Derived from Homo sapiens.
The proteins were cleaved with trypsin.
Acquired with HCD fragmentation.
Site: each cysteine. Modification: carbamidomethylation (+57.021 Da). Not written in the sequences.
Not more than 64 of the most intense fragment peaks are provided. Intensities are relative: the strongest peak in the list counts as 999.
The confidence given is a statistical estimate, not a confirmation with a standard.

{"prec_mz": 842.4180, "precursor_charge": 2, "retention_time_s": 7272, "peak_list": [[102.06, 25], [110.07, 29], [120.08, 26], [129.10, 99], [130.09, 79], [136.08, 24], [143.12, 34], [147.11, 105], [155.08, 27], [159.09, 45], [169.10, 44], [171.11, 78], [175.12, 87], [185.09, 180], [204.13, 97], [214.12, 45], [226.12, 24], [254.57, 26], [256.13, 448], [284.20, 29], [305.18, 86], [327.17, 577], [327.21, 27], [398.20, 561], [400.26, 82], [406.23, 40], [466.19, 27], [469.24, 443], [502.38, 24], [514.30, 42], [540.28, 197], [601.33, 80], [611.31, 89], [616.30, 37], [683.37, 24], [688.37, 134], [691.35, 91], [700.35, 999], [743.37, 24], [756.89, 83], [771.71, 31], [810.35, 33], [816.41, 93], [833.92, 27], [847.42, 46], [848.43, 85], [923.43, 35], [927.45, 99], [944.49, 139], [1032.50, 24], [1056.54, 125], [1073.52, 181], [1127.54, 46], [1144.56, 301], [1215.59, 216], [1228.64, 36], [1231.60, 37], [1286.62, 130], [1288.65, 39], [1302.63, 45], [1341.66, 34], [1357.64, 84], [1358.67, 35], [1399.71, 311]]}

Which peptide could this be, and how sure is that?
(+42.01)-AAAAAAAAEQQSSNGPVK [99%]

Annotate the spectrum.
imm. E 102.06
y1-H2O 129.10
y1-NH3 130.09
y1 147.11
GP internal 155.08
b2 185.09
AAA internal 214.12
b3 256.13
b4 327.17
b5 398.20
y4 400.26
b6 469.24
y5 514.30
b7 540.28
y6 601.33
b8 611.31
y7 688.37
y8 816.41
precursor-NH3 2+ 833.92
y9-NH3 927.45
y9 944.49
y10 1073.52
y11-NH3 1127.54
y11 1144.56
y12 1215.59
y13 1286.62